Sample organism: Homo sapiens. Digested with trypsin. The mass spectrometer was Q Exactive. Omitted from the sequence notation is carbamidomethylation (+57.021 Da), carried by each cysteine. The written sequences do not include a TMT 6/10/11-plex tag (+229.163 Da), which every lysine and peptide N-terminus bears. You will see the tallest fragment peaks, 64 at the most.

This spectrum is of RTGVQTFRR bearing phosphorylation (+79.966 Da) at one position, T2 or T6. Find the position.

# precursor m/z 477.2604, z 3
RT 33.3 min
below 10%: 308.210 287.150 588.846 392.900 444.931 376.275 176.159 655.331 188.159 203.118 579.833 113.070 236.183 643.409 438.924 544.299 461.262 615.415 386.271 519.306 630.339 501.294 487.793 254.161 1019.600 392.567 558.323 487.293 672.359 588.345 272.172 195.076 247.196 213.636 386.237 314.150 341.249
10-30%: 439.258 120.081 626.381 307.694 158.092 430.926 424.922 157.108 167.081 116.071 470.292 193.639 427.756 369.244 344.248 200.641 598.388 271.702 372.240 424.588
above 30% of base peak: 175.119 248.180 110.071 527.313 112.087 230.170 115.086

The modification lies on T6, hence RTGVQT[Phospho]FRR. Supporting ion data: b5^2+ at 386.237 and b4 at 643.409. Fit: T6, not T2.

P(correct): 99%
Peaks accounted for: imm R-17 112.09 | imm F 120.08 | y1-18 157.11 | y1-17 158.09 | y1 175.12 | b1^2+ 193.64 | whole tag 230.17 | b5^2+ 386.24 | b1 386.27 | b6-98^2+ 427.76 | y3-17 461.26 | b2-17 470.29 | b7-98^2+ 501.29 | b3-17 527.31 | a4 615.42 | b4-17 626.38 | b4 643.41